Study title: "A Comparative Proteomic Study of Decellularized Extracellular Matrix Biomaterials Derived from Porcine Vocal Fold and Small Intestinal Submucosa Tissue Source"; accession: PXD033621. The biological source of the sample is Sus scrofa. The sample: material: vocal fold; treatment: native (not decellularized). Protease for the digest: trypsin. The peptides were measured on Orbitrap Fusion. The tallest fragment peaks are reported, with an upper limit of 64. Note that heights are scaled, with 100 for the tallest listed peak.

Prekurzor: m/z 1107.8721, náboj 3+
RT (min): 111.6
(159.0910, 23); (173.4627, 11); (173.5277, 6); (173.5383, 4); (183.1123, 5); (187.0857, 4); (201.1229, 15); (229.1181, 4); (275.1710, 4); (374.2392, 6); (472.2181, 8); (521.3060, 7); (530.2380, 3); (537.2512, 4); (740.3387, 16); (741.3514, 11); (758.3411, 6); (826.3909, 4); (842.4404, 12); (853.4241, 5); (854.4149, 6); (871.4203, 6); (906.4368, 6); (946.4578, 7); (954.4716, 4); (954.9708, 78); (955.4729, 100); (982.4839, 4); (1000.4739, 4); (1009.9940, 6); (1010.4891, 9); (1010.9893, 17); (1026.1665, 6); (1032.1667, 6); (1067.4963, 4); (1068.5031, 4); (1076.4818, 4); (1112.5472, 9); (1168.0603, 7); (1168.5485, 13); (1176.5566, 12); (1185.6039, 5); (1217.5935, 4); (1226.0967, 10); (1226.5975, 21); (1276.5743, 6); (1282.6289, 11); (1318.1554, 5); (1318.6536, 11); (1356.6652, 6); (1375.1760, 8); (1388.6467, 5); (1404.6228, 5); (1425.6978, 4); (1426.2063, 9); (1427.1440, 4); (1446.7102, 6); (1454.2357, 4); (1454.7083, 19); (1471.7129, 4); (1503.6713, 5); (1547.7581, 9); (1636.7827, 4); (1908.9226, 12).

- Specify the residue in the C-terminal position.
  Lysine, K.

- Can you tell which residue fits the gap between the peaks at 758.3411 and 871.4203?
  Here the gap is 113.0792, a match for leucine or isoleucine (L/I) with its residue mass of 113.0841.

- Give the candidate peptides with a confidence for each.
  * EVWGTNALVEWQPPKDDGNTEITGYFVQK (prob. 99%)

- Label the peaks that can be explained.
  y(2)	275.1710
y(3)	374.2392
y(4)	521.3060
y(7)	842.4404
y(10)	1185.6039
y(12)	1356.6652
y(13)	1471.7129
y(16)^2+	906.4368
y(17)	1908.9226
y(17)^2+	954.9708
y(20)^2+	1176.5566
y(21)^2+	1226.0967
y(22)^2+	1282.6289
y(23)^2+	1318.1554
y(24)^2+	1375.1760
y(25)^2+	1425.6978
b(2)	229.1181
b(4)	472.2181
b(7)	758.3411
b(8)	871.4203
y(17)-17^2+	946.4578
y(18)-18^2+	1009.9940
y(18)-17^2+	1010.4891
y(20)-17^2+	1168.0603
y(21)-17^2+	1217.5935
b(7)-18	740.3387
b(8)-18	853.4241
b(8)-17	854.4149
a(2)	201.1229
W immonium	159.0910
y(17)^2+ iso1	955.4729
y(18)-17^2+ iso1	1010.9893
y(21)^2+ iso1	1226.5975
y(23)^2+ iso1	1318.6536
y(25)^2+ iso1	1426.2063

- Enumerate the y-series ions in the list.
  y2, y3, y4, y7, y10, y12, y13, y16, y17, y20, y21, y22, y23, y24 and y25.